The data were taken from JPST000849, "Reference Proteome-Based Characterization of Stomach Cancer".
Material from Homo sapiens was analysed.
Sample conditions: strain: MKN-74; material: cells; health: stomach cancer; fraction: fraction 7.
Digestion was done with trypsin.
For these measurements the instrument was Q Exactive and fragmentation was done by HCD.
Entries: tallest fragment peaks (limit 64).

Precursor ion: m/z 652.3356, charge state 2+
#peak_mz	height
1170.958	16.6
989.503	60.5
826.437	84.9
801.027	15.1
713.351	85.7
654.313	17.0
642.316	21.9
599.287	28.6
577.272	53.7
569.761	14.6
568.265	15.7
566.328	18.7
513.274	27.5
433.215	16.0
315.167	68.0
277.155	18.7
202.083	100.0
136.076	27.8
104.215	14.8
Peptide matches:
1) SNLYIAESTSGR[Label:13C(6)] | 99%
Molecular formula: C48[13C]6H88N16O21; Error: +4.2 ppm; Cleavages seen: 6 of 11; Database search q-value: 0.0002; Protein: Large ribosomal subunit protein uL22m (MRPL22, Q9NWU5); Taxon: Homo sapiens; Precursor neutral mass: 1302.657 Da
Peak labels:
mz,ion
202.083,b2
713.351,y7
826.437,y8
315.167,b3
989.503,y9
136.076,immonium Y
513.274,y5
642.316,y6
277.155,int(LY)